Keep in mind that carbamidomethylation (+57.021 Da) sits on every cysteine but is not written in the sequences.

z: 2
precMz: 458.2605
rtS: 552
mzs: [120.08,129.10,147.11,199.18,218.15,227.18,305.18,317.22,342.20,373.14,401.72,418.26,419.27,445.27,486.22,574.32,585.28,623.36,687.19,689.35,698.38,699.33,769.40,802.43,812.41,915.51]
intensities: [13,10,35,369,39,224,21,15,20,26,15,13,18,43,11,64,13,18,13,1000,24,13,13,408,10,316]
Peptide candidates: {"ILDEQVAK": "99%"}
Calculated mass: 914.5073 Da | Mass error: -0.9 ppm | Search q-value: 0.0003 | Neutral mass: 914.506 Da
Explained peaks:
| m/z | ion |
|---|---|
| 147.11 | y1 |
| 218.15 | y2 |
| 317.22 | y3 |
| 445.27 | y4 |
| 574.32 | y5 |
| 689.35 | y6 |
| 802.43 | y7 |
| 401.72 | y7(2+) |
| 227.18 | b2 |
| 342.20 | b3 |
| 698.38 | b6 |
| 769.40 | b7 |
| 129.10 | y1-H2O |
| 199.18 | a2 |
| 915.51 | prec |
| 486.22 | internal LDEQ |

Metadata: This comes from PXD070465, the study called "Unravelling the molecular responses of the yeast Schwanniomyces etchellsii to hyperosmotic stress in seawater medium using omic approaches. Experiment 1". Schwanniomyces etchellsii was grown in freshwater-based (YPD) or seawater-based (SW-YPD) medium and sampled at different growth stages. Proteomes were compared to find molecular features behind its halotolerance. Conditions of this sample: organism: Schwanniomyces etchellsii; strain: CECT 11406; material: yeast cells. Proteolytic enzyme: trypsin. The instrument was TripleTOF 6600+.